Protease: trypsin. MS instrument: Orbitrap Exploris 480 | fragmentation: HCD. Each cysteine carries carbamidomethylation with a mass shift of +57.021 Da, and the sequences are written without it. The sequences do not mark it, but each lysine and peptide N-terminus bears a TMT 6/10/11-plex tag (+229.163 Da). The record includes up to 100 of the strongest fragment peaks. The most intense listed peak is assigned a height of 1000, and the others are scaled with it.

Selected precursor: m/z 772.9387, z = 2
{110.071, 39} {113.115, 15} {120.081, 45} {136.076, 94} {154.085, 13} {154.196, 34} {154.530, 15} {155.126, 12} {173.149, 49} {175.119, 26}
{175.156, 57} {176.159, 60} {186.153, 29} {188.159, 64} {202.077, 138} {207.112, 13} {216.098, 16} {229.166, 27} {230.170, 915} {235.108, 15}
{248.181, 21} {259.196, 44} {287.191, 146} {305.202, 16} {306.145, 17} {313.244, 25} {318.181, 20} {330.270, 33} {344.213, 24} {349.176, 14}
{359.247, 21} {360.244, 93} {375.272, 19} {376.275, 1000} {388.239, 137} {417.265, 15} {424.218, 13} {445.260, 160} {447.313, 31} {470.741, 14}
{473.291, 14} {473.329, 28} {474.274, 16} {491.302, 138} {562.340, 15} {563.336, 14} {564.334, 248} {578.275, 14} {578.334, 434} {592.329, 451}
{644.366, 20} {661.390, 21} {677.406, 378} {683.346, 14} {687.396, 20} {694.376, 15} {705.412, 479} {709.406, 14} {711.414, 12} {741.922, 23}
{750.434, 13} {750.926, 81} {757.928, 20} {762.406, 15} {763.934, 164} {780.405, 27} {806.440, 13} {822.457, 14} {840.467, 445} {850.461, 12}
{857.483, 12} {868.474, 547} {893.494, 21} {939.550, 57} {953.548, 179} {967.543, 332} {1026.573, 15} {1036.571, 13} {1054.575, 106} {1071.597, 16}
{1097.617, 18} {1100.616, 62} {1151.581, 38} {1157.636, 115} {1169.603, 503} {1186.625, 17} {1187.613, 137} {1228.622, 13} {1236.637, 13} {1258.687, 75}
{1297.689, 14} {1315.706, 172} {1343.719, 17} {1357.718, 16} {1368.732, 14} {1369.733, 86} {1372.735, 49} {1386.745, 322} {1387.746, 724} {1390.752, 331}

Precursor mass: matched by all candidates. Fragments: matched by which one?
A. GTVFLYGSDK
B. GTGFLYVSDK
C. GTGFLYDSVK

Answer: B

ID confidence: very strong, 99%
Explained peaks: Imm-F at 120.08; Imm-Y at 136.08; whole tag at 230.17; a1 at 259.20; b1 at 287.19; internal TGF at 306.15; internal GFL at 318.18; y1-NH3 at 359.25; a2 at 360.24; y1 at 376.28; b2 at 388.24; a3 at 417.27; b3 at 445.26; y2-H2O at 473.29; y2-NH3 at 474.27; y2 at 491.30; a4 at 564.33; y3 at 578.33; b4 at 592.33; y4 at 677.41; b5-H2O at 687.40; b5 at 705.41; p-H2O++ at 763.93; y5-H2O at 822.46; y5 at 840.47; b6-H2O at 850.46; b6 at 868.47; a7 at 939.55; y6 at 953.55; b7 at 967.54; b8-H2O at 1036.57; b8 at 1054.58; y7 at 1100.62; y8 at 1157.64; b9 at 1169.60; y9 at 1258.69